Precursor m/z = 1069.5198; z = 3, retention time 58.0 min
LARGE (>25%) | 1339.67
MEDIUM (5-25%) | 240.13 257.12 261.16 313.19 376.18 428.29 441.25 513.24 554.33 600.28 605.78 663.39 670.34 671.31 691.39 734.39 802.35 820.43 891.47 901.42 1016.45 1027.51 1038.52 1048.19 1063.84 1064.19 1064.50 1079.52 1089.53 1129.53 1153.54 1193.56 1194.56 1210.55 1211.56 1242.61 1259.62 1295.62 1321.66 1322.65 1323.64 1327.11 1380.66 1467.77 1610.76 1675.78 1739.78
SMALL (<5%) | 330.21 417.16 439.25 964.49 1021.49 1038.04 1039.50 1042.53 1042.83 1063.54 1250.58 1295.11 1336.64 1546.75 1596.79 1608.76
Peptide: LAQQLHEAM[Oxidation]DGLGTEEKPIIDVMASHDNK (confident)
Modifications: oxidation on M9
Molecular formula: C135H220N38O48S2
Calculated mass: 3205.5384 Da
Cleavages seen: 24 of 28
Neutral mass: 3205.538 Da
Identified fragments: 257.12 -> y(4)++ | 261.16 -> y(2) | 313.19 -> b(3) | 376.18 -> y(3) | 417.16 -> int GTEE | 439.25 -> int PIID | 441.25 -> b(4) | 513.24 -> y(4) | 554.33 -> b(5) | 600.28 -> y(5) | 605.78 -> b(11)++ | 663.39 -> a(6) | 670.34 -> y(12)++ | 671.31 -> y(6) | 691.39 -> b(6) | 734.39 -> y(13)++ | 802.35 -> y(7) | 820.43 -> b(7) | 891.47 -> b(8) | 901.42 -> y(8) | 1016.45 -> y(9) | 1021.49 -> b(9)-NH3 | 1027.51 -> y(19)++ | 1038.52 -> b(9) | 1039.50 -> b(19)++ | 1048.19 -> prec-CH4SO+++ | 1063.84 -> prec-NH3+++ | 1089.53 -> b(10)-CH4SO | 1129.53 -> y(10) | 1153.54 -> b(10) | 1210.55 -> b(11) | 1211.56 -> b(11) isotope | 1242.61 -> y(11) | 1259.62 -> b(23)-H2O++ | 1295.11 -> y(24)-CH4SO++ | 1295.62 -> b(24)-NH3++ | 1321.66 -> y(12)-H2O | 1322.65 -> y(12)-NH3 | 1323.64 -> b(12) | 1327.11 -> y(24)++ | 1339.67 -> y(12) | 1380.66 -> b(13) | 1467.77 -> y(13) | 1546.75 -> b(15)-CH4SO | 1596.79 -> y(14) | 1610.76 -> b(15) | 1675.78 -> b(16)-CH4SO | 1739.78 -> b(16)

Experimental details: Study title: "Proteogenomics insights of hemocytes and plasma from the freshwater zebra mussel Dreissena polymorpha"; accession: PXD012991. Material from Dreissena polymorpha was analysed. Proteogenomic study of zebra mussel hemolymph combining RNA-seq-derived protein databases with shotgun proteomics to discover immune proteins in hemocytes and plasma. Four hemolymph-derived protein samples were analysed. Cleavage enzyme: trypsin. The instrument in this experiment was Q Exactive.